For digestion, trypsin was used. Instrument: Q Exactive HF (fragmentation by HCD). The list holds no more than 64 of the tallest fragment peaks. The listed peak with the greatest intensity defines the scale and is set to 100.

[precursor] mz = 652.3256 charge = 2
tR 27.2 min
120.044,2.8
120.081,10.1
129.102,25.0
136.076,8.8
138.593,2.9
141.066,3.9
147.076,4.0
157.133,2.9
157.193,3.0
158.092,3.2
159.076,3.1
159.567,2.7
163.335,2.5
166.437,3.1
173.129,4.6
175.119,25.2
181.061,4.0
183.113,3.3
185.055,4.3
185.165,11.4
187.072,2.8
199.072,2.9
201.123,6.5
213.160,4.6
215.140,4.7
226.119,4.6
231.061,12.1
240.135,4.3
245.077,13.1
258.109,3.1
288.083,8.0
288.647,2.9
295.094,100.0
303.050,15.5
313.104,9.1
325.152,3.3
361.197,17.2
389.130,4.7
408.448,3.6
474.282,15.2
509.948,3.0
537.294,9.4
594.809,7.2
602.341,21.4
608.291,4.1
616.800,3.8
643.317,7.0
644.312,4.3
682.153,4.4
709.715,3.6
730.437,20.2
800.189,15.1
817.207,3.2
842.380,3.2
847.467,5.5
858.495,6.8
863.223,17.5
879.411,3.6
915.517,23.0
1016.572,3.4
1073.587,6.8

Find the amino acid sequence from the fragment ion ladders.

For precursor m/z 652.3256 and charge 2+: neutral mass 1302.637 Da.

y ladder, read from the C-terminal end, beginning with water plus a proton (19.018):
y1 175.119: +156.101 = R
y2 361.197: +186.078 = W
y3 474.282: +113.085 = L/I
y4 602.341: +128.059 = Q
y5 730.437: +128.096 = K
y6 858.495: +128.058 = Q
y7 915.517: +57.022 = G
y8 1016.572: +101.055 = T
y9 1073.587: +57.015 = G
Whole peptide (MH+) minus the last y ion: 230.06 = possibly D + D

With a proton (1.007) as the starting point, the b ladder from the N-terminus reads:
b2 231.061: +230.054 = possibly D + D
b3 288.083: +57.022 = G
b4 389.130: +101.047 = T

Reading, N- to C-terminus: <230.054>GTGQKQLWR (unresolved stretches are given as masses). L = Leu or Ile.

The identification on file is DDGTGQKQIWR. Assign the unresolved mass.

- DD: calculated 230.054, observed 230.054
The peptide's calculated mass is 1302.632 Da.

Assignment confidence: very high
Matched peaks: [(158.092, "y1-NH3"), (175.119, "y1"), (231.061, "b2"), (288.083, "b3"), (361.197, "y2"), (389.130, "b4"), (474.282, "y3"), (537.294, "y9^2"), (594.809, "y10^2"), (602.341, "y4"), (643.317, "precursor-H2O^2"), (730.437, "y5"), (858.495, "y6"), (915.517, "y7"), (1016.572, "y8"), (1073.587, "y9")]